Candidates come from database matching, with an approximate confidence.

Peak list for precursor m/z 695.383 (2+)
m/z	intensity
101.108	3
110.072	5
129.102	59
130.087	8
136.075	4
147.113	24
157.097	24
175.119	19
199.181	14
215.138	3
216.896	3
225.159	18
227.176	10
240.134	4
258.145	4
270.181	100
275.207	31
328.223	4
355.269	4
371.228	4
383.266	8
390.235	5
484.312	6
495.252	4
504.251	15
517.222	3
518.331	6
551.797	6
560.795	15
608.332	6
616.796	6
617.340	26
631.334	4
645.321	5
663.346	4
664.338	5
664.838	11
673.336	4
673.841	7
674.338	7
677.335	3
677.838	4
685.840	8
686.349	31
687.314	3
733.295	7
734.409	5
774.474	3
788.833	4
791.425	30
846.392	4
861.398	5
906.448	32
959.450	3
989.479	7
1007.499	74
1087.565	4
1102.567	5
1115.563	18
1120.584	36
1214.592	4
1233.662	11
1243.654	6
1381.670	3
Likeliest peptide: GVLLTDGSEKDKK
Est. probability: 0.99
Modified residues: none; Elemental formula: C59H104N16O22; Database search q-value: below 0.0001; Measured neutral mass: 1388.751 Da
Annotated peaks: 147.113 [y1]; 275.207 [y2]; 390.235 [y3]; 518.331 [y4]; 734.409 [y6]; 791.425 [y7]; 906.448 [y8]; 1007.499 [y9]; 504.251 [y9++]; 1120.584 [y10]; 560.795 [y10++]; 1233.662 [y11]; 617.340 [y11++]; 157.097 [b2]; 270.181 [b3]; 383.266 [b4]; 484.312 [b5]; 1115.563 [b11]; 1243.654 [b12]; 130.087 [y1-NH3]; 989.479 [y9-H2O]; 495.252 [y9-H2O++]; 1102.567 [y10-H2O]; 608.332 [y11-H2O++]; 129.102 [a2]; 355.269 [a4]; 1087.565 [a11]; 199.181 [LL-CO internal]; 215.138 [LT internal]; 227.176 [LL internal]; 240.134 [EK-H2O internal]; 258.145 [EK internal]; 328.223 [LLT internal]; 101.108 [immonium K]

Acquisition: The study covers Homo sapiens and Mus musculus. Peptides were generated by digestion with trypsin. The mass spectrometer was Q Exactive.